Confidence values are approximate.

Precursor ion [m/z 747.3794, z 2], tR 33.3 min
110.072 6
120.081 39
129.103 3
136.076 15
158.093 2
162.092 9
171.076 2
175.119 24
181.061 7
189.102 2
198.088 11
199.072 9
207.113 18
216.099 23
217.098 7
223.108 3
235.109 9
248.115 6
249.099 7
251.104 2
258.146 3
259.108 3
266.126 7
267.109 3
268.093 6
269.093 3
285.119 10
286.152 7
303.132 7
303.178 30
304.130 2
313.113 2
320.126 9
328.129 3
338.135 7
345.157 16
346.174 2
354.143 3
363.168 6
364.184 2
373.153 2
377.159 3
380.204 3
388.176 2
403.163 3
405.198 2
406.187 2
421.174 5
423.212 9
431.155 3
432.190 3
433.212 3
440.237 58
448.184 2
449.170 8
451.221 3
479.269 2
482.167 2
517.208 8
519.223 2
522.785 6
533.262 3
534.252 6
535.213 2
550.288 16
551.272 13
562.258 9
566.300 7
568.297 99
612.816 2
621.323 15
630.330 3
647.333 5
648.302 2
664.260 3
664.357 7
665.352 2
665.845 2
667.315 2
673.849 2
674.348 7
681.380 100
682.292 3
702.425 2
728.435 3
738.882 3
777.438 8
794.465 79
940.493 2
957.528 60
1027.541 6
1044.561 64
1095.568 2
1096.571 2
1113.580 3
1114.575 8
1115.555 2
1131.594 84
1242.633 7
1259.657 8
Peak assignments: y1 175.119, y2 303.178, y3 440.237, y4 568.297, y5 681.380, y6 794.465, y7 957.528, y7++ 479.269, y8 1044.561, y8++ 522.785, y9 1131.594, y9++ 566.300, y10 1259.657, y10++ 630.330, y11++ 673.849, b2 235.109, b3 363.168, y1-NH3 158.093, y2-NH3 286.152, y3-NH3 423.212, y4-H2O 550.288, y4-NH3 551.272, y5-NH3 664.357, y6-NH3 777.438, y8-NH3 1027.541, y9-H2O 1113.580, y9-NH3 1114.575, y10-NH3 1242.633, y10-H2O++ 621.323, b2-H2O 217.098, b3-H2O 345.157, b4-H2O 432.190, b5-H2O 519.223, b6-H2O 682.292, a2 207.113, SQ-H2O internal 198.088, SQ internal 216.099, SY-CO internal 223.108, SY internal 251.104, QH internal 266.126, SQS-H2O internal 285.119, SQS internal 303.132, SSY-H2O internal 320.126, SSY internal 338.135, SSYL internal 451.221, imm H 110.072, imm F 120.081, imm Y 136.076
Peptide call: FSQSSYLIQHQR (confident, 99%)
Precursor error: +1.3 ppm
Intensity explained: 83%
Species: Homo sapiens
Neutral mass: 1492.744 Da
Residues the ladder does not order: none

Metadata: Species sampled: Homo sapiens. The method of fragmentation was HCD.